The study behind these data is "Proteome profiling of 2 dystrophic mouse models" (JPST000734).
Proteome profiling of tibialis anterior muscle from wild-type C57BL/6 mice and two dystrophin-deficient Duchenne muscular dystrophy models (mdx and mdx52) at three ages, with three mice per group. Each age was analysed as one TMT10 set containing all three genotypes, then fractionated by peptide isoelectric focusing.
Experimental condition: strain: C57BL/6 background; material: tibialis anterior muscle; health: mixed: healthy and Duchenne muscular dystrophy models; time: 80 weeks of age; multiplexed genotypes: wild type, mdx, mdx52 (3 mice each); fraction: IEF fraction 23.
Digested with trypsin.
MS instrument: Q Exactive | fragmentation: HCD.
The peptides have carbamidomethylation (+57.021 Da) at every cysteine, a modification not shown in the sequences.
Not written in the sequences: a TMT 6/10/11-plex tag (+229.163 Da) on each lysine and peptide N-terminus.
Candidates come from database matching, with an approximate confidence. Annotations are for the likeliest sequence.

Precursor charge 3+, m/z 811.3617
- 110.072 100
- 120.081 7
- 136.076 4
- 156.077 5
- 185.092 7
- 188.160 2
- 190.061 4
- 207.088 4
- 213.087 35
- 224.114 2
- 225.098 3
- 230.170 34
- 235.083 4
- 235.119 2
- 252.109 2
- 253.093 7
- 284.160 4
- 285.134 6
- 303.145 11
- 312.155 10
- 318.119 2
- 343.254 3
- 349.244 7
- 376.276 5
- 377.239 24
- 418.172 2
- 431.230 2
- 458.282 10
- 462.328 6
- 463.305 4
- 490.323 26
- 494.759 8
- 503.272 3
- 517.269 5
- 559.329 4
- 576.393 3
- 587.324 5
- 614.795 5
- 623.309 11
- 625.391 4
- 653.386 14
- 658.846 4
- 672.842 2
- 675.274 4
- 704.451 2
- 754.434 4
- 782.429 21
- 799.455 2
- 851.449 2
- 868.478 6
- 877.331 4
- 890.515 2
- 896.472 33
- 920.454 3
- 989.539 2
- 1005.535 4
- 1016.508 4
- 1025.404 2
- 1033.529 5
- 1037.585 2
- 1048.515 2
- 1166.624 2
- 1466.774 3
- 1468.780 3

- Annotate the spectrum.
  y2 +HF (303.15), y3 +D (418.17), b1 +F (377.24), b2 +I (490.32), b3 +Y (653.39), b4 +E (782.43), b5 +N (896.47), b6 +H (1033.53), b6++ (517.27), b8++ +PD (623.31), b9++ +V (672.84), y2-H2O (285.13), y6-CH4SO (675.27), y8-CH4SO (877.33), b6-NH3 (1016.51), b8-NH3++ (614.80), a1 (349.24), a2 (462.33), a3 (625.39), a4 (754.43), a5 (868.48), a6 (1005.54), internal-PD-CO (185.09), internal-PD (213.09), internal-NH-CO (224.11), internal-DH-CO (225.10), internal-HP (235.12), internal-NH (252.11), internal-DH (253.09), internal-PDV (312.16), imm. H (110.07), imm. F (120.08), imm. Y (136.08), intact tag (230.17)

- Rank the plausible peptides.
  1. FIYENHPDVFSDSSM[Oxidation]DHF, 99%

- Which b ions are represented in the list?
  b1, b2, b3, b4, b5, b6, b8 and b9.

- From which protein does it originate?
  Myozenin-1 (Myoz1, Q9JK37), residues 70 to 87.